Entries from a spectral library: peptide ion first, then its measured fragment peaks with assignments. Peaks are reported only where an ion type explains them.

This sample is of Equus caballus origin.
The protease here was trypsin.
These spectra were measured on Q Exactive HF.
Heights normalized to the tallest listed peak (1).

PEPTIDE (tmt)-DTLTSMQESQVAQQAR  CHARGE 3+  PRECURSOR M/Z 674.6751
112.087: 0.07 immonium R-NH3
158.092: 0.14 y1-NH3
175.119: 1.00 y1
230.170: 0.24 tag ion
446.245: 0.07 b2
559.329: 0.09 b3
573.310: 0.18 y5
660.376: 0.08 b4
672.378: 0.12 y6
729.397: 0.12 b5-H2O
747.408: 0.20 b5
800.438: 0.06 y7
878.447: 0.07 b6
887.469: 0.11 y8
1016.511: 0.08 y9
Chance of being right: 99%

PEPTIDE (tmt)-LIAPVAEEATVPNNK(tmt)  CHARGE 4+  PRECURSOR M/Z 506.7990
155.081: 0.07 int(AT-H2O)
173.092: 0.11 int(AT)
183.076: 0.08 int(AE-H2O)
201.087: 0.20 int(AE)
212.103: 0.14 int(PN)
230.170: 0.36 tag ion
259.092: 0.11 int(EE)
330.129: 0.09 int(AEE)
342.697: 0.10 y4-NH3++
343.254: 0.19 b1
351.211: 0.29 y4++
376.275: 0.23 y1
381.254: 0.09 int(IAPV)
456.338: 0.31 b2
490.318: 0.30 y2
527.375: 1.00 b3
587.335: 0.11 y3-NH3
604.362: 0.35 y3
684.387: 0.11 y4-NH3
695.501: 0.06 a5
701.414: 0.50 y4
723.496: 0.39 b5
794.533: 0.21 b6
923.576: 0.12 b7
Chance of being right: 99%

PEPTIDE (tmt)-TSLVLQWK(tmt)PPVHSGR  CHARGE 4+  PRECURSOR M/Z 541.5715
158.092: 0.16 y1-NH3
159.092: 0.10 immonium W
175.119: 0.94 y1
230.170: 1.00 tag ion
303.223: 0.31 a1
331.218: 0.90 b1
418.250: 0.17 b2
456.231: 0.08 y4
531.334: 0.37 b3
612.392: 0.60 b4-H2O
630.402: 0.31 b4
646.876: 0.09 y9++
652.353: 0.12 y6
725.475: 0.42 b5-H2O
743.485: 0.09 b5
749.406: 0.24 y7
Chance of being right: 99%

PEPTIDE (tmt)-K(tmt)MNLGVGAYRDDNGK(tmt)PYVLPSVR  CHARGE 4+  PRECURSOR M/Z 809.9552
175.119: 0.68 y1
230.170: 0.63 tag ion
416.759: 0.16 b3++
441.245: 0.12 y4-NH3
458.272: 0.15 y4
473.301: 0.11 b4++
501.812: 0.13 b5++
551.346: 0.09 b6++
579.856: 0.08 b7++
593.659: 0.22 b12+++
729.935: 0.20 y11++
769.766: 0.24 b15+++
787.447: 0.09 y12++
805.454: 0.23 precursor-H2O++++
805.705: 0.65 precursor-NH3++++
805.955: 1.00 precursor-NH3++++ isotope
832.468: 0.08 b11++
889.493: 0.18 b18+++
889.984: 0.27 b12++
927.189: 0.18 b19+++
930.541: 0.39 y8
988.550: 0.09 b21+++
1021.564: 0.28 b22+++
1068.573: 0.10 y17++
1146.619: 0.10 y19++
1458.866: 0.08 y11
Chance of being right: 99%